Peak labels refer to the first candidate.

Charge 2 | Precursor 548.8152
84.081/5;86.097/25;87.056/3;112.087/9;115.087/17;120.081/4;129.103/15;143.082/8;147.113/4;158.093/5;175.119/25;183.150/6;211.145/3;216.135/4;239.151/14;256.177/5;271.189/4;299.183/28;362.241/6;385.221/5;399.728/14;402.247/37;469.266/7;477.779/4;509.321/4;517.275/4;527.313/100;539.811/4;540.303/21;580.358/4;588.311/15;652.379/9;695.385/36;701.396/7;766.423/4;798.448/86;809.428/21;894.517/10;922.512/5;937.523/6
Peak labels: nothing assigned
Putative peptide: unknown
Measured neutral mass: 1095.616 Da

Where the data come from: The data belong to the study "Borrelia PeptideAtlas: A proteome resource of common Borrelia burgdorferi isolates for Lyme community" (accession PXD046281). Derived from Borreliella burgdorferi. The sample: run type: fraction series; strain: B31-5A4; extract: total proteome, high pH reversed-phase fractionation; fraction: fraction 1.